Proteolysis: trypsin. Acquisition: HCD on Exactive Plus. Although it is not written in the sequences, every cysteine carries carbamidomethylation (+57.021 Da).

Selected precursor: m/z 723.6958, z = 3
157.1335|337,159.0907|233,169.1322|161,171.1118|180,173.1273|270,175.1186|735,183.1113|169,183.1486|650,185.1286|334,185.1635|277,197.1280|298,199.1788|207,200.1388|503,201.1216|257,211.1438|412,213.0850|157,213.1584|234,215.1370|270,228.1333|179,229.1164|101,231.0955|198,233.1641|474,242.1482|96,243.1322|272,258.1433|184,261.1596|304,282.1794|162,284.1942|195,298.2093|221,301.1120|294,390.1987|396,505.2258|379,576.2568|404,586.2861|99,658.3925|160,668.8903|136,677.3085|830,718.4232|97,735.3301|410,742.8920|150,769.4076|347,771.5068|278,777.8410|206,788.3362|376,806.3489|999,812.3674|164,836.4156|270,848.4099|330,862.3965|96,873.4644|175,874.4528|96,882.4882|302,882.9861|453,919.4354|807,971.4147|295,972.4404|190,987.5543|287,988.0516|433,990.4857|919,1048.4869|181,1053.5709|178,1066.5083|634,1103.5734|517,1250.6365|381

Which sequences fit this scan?
KEGYEQIAAIFLETADNEK (prob. 99%)

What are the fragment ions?
258.1433 b2, 301.1120 internal-ADN, 390.1987 y3, 505.2258 y4, 576.2568 y5, 677.3085 y6, 735.3301 b6, 788.3362 y7-H2O, 806.3489 y7, 848.4099 b7, 919.4354 b8, 990.4857 b9, 1048.4869 y9-H2O, 1066.5083 y9, 1103.5734 b10, 1250.6365 b11

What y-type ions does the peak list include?
y3, y4, y5, y6, y7 and y9.

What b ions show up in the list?
b2, b6, b7, b8, b9, b10 and b11.

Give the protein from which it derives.
Rubrerythrin (Moth_1286, Q2RIY9), residues 36 to 54; it is shared, with other genes numbering 1.